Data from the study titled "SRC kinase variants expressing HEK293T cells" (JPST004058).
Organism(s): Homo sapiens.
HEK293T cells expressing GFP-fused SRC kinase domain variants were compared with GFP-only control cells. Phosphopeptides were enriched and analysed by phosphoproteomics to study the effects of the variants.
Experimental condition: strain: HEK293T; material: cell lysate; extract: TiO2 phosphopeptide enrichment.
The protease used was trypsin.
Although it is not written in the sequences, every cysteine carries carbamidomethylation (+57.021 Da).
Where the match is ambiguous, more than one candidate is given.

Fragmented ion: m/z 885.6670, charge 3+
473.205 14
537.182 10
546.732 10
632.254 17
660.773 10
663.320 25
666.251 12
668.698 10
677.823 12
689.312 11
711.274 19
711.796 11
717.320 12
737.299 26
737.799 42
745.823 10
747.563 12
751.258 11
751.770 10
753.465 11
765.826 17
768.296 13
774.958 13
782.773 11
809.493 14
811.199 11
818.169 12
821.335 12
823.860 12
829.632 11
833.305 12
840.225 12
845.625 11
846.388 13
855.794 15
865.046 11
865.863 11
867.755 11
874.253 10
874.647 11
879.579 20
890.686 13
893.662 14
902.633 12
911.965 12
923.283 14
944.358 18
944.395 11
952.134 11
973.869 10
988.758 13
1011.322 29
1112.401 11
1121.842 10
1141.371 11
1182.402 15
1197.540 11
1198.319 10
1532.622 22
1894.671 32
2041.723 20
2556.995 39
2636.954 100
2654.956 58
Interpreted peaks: 663.320 y7+, 944.358 y10+, 737.299 y16++, 711.274 b7+, 768.296 b8+, 1011.322 b9+, 846.388 y10-H3PO4+, 2041.723 y22-NH3+, 1894.671 b21-H3PO4+, 2654.956 parent+, 737.799 y16++ iso1
Candidates: {"GFGDGYNGY(+79.97)GGGPGGGNFGGS(+79.97)PGYGGGR": 0.60}
Neutral mass: 2653.979 Da